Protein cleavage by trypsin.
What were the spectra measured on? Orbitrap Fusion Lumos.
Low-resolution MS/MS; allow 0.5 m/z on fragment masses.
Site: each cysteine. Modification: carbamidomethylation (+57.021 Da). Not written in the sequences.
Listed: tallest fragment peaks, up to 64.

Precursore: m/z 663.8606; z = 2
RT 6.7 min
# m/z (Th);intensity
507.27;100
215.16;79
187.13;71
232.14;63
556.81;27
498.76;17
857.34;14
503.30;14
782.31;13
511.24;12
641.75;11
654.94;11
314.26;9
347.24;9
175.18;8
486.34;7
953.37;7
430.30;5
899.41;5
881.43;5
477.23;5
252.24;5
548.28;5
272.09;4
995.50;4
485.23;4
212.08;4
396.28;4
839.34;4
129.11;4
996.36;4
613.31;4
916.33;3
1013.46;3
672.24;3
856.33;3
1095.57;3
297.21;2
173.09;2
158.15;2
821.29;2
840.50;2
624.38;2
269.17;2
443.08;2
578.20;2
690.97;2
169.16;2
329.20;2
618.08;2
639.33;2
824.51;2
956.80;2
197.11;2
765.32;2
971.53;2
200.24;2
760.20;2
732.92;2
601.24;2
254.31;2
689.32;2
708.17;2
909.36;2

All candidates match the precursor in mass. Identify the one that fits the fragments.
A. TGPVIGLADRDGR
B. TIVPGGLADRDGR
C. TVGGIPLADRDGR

The answer is TIVPGGLADRDGR, option B. Matched ions (b and y): 12 for A, 17 for B and 12 for C.

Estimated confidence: high
What each peak is:
m/z 158.15: y1-NH3
m/z 175.18: y1
m/z 187.13: a2
m/z 215.16: b2
m/z 232.14: y2
m/z 297.21: b3-NH3
m/z 314.26: b3
m/z 329.20: y3-H2O
m/z 347.24: y3
m/z 430.30: y8^2+
m/z 485.23: y4-H2O
m/z 486.34: y4-NH3
m/z 503.30: y4
m/z 507.27: y10^2+
m/z 556.81: y11^2+
m/z 654.94: prec-H2O^2+
m/z 672.24: y6-NH3
m/z 824.51: b9
m/z 899.41: y9-NH3
m/z 995.50: y10-H2O
m/z 1013.46: y10